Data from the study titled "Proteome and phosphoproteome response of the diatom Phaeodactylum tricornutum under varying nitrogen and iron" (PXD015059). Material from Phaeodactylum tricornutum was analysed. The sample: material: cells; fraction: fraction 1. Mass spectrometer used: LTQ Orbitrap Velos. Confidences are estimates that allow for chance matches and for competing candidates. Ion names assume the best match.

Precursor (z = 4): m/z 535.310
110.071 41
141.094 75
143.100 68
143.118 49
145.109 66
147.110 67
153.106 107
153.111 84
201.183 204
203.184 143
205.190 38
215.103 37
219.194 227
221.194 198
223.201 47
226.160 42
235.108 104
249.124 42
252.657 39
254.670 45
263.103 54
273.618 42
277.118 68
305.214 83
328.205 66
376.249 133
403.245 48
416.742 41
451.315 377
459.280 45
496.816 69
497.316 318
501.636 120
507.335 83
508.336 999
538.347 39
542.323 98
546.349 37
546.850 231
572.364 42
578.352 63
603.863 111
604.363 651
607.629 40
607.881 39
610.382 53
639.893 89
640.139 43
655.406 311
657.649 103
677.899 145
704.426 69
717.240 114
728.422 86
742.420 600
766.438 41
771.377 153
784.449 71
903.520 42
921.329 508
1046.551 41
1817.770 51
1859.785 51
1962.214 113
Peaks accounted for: 451.315 (y1 +K(+304.21)) | 226.160 (y1^2+) | 508.336 (y2 +G) | 254.670 (y2^2+) | 655.406 (y3 +F) | 328.205 (y3^2+) | 784.449 (y4 +E) | 1046.551 (y6 +DF) | 376.249 (b1 +(+304.21)-A) | 497.316 (b4^2+ +QGK(+304.21)) | 546.850 (b5^2+ +V) | 604.363 (b6^2+ +D) | 677.899 (b7^2+ +F) | 742.420 (b8^2+ +E) | 766.438 (y4-18) | 215.103 (internal-VD) | 235.108 (internal-DF-28) | 249.124 (internal-FE-28) | 263.103 (internal-DF) | 277.118 (internal-FE) | 704.426 (internal-GK(+304.21)VD) | 305.214 (tag ion)
Proposed sequence: (+304.21)-AQGK(+304.21)VDFEFGK(+304.21)
Confidence in the match: confident, 99%
Other candidates: none in contention
PTMs: an iTRAQ 8-plex tag on the N-terminus, an iTRAQ 8-plex tag on K4 and an iTRAQ 8-plex tag on K11; Share of listed intensity explained: 55%; Measured neutral mass: 2137.211 Da; Order taken from the database: Q2-K4